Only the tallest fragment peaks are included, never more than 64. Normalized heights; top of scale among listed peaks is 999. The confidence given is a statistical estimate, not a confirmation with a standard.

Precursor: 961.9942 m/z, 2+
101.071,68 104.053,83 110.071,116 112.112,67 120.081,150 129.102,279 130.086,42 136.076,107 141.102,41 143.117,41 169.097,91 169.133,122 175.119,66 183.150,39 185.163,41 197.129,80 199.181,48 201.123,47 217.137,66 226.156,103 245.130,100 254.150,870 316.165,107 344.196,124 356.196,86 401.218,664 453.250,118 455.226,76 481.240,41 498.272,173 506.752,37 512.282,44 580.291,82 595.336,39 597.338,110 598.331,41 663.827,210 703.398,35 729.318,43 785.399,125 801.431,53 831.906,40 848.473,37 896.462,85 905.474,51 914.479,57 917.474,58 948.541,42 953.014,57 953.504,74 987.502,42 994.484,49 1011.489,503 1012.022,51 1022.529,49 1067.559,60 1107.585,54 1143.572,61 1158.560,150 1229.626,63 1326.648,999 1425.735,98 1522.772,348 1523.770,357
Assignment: [+26.0157]-INFPVPAFPEGASFFTR [90%]
Modifications: an acetaldehyde adduct on the N-terminus | Theoretical neutral mass: 1921.9727 Da | Matched intensity: 68% | Bond coverage: 8 of 16 | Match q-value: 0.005 | Source protein: Uncharacterized protein (Amuc_0362, B2UMZ5) | Location: 79-95 | Organism: Akkermansia muciniphila | Observed mass: 1921.974 Da | Residues whose order the peaks leave open: I1-N2, P6-A7, P9-E10, G11-T16
Peak annotations: 112.112 is a1+, 120.081 is immonium F, 141.102 is internal PA-CO, 169.097 is internal PA, 169.133 is internal PV-CO, 175.119 is y1+, 197.129 is internal PV, 226.156 is a2+, 245.130 is internal FP, 254.150 is b2+, 316.165 is internal PAF, 344.196 is internal FPV, 401.218 is b3+, 481.240 is b4-NH3+, 498.272 is b4+, 597.338 is b5+, 663.827 is y12++, 785.399 is y7+, 1011.489 is y9+, 1158.560 is y10+, 1326.648 is y12+, 1522.772 is y14+, 1523.770 is y14+ isotope

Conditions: The biological source of the sample is Akkermansia muciniphila ATCC BAA-835. Recorded for this sample: strain: MucT (ATCC BAA-835); material: cells; medium: basal medium; treatment: vehicle control; time: 21 h. Digest: trypsin. Spectra from Orbitrap Exploris 480, fragmentation method HCD.